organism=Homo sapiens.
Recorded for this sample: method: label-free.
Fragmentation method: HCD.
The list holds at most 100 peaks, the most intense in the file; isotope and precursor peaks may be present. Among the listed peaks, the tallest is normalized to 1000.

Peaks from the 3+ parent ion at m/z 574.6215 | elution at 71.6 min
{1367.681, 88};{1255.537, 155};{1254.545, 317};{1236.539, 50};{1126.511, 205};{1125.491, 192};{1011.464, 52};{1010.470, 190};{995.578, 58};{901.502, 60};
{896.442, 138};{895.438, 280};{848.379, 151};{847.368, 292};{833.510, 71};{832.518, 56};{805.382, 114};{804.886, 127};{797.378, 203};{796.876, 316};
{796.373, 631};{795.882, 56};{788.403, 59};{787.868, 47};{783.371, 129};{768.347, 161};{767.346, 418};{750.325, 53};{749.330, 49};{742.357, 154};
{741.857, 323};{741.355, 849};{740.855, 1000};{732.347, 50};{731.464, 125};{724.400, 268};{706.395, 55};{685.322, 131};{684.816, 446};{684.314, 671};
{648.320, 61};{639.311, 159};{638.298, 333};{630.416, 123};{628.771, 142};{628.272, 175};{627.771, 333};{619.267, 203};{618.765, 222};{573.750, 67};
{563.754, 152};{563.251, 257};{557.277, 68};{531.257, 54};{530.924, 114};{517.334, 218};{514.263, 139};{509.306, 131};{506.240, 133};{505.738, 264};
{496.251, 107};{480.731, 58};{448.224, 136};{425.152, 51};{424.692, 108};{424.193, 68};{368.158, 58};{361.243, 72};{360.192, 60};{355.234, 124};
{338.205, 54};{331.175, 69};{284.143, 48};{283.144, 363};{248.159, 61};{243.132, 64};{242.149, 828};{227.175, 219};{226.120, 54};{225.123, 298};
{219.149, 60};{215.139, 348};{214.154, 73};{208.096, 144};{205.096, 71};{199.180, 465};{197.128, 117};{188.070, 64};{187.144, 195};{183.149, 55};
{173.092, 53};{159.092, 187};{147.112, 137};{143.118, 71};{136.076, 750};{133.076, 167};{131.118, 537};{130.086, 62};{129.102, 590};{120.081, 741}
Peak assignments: Imm-Y (136.076); Imm-W (159.092); int LL-28 (199.180); y1 (205.096); a2 (214.154); int LE-28 (215.139); b2-17 (225.123); int LL (227.175); b2 (242.149); int LE (243.132); b3-17 (338.205); b3 (355.234); y2 (368.158); y6(2+) (448.224); y7(2+) (505.738); y7(2+) isotope (506.240); y8(2+) (563.251); y8(2+) isotope (563.754); y9-18(2+) (618.765); y9-18(2+) isotope (619.267); y9(2+) (627.771); y9(2+) isotope (628.272); y9(2+) 2nd isotope (628.771); y4 (638.298); y10(2+) (684.314); y10(2+) isotope (684.816); y10(2+) 2nd isotope (685.322); y11-17(2+) (732.347); y11(2+) (740.855); y11(2+) isotope (741.355); y11(2+) 2nd isotope (741.857); y11(2+) 3rd isotope (742.357); y5-18 (749.330); y5-17 (750.325); y5 (767.346); y5 isotope (768.347); y12-18(2+) (795.882); y12-17(2+) (796.373); y12-17(2+) isotope (796.876); y12-17(2+) 2nd isotope (797.378); y12(2+) (804.886); y12(2+) isotope (805.382); y6 (895.438); y6 isotope (896.442); y7 (1010.470); y8 (1125.491); y9 (1254.545)
Candidate: LQLLEDDKENRYW, probability 0.99
Formula: C77H116N20O25
Calculated mass: 1720.8420 Da
Matched intensity: 64%
Species: Homo sapiens
Another precursor seems to contribute: KNPSSPLYTTLGVITK/3 at m/z 573.66, with y1 (147.112); y2 (248.159); y3 (361.243); b5 (514.263); y5 (517.334); y6 (630.416); b7 (724.400); y7 (731.464); y8 (832.518); y9 (995.578)